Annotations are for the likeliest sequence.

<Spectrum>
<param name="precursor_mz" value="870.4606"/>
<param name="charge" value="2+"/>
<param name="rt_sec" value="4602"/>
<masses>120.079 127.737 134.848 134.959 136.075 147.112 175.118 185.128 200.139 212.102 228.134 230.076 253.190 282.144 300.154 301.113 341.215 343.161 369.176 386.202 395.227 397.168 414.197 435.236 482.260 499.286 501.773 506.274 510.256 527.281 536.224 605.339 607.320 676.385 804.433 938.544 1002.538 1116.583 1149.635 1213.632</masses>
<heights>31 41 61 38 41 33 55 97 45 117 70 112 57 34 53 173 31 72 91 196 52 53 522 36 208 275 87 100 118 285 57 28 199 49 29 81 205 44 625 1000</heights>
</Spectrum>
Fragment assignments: y1 at 175.118, b2 at 185.128, int NI-CO at 200.139, int PN at 212.102, int NI at 228.134, int DN at 230.076, b3-H2O at 282.144, b3 at 300.154, int ADN at 301.113, int DNI at 343.161, a4 at 386.202, b4-NH3 at 397.168, b4 at 414.197, y3 at 435.236, a5 at 499.286, y9 2+ at 501.773, y4 at 506.274, b5-NH3 at 510.256, b5 at 527.281, y5 at 605.339, y11 2+ at 607.320, y6 at 676.385, y7 at 804.433, y9-CH4SO at 938.544, y9 at 1002.538, y10 at 1116.583, y11-CH4SO at 1149.635, y11 at 1213.632
Best hit: IADNIPNPTQAVALM[Oxidation]R (99%)
Elemental formula: C74H126N22O24S
Mass error: +1.7 ppm
Protein match: glucan endo-1,3-beta-D-glucosidase (AXG93_4773s1000, A0A176WJ23)
Residues: 47-62
Precursor neutral mass: 1738.907 Da
Residues the ladder does not order: I1-A2, P8-T9, L14-M15

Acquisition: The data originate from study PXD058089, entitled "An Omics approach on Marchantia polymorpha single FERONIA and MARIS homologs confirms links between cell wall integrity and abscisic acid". Sample from Marchantia polymorpha. The peptides result from digestion with trypsin. Acquisition: HCD on Q Exactive Plus.